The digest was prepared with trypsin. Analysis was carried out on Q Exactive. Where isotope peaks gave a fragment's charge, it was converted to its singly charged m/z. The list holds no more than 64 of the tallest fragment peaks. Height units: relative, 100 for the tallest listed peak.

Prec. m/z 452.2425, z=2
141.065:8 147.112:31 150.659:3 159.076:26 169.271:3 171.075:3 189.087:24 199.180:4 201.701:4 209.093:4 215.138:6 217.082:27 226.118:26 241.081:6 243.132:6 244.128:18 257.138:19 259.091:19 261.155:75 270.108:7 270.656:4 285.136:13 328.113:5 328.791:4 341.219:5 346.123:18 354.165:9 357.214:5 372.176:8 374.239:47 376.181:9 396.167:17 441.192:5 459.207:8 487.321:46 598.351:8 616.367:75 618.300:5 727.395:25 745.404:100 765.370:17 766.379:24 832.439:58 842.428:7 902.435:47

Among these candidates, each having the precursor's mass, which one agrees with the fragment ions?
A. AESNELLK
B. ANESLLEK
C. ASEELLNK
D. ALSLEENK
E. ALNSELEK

C
Matches (b and y ions) = 3 for A, 2 for B, 8 for C, 3 for D and 2 for E.

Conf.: 99%
Identified fragments:
141.065  b2-H2O
147.112  y1
159.076  b2
189.087  SE-CO internal
215.138  EL-CO internal
217.082  SE internal
241.081  EE-H2O internal
243.132  EL internal
244.128  y2-NH3
259.091  EE internal
261.155  y2
270.108  b3-H2O
328.113  SEE-H2O internal
341.219  LLN internal
346.123  SEE internal
354.165  EEL-H2O internal
357.214  y3-NH3
372.176  EEL internal
374.239  y3
459.207  SEEL internal
487.321  y4
598.351  y5-H2O
616.367  y5
727.395  y6-H2O
745.404  y6
832.439  y7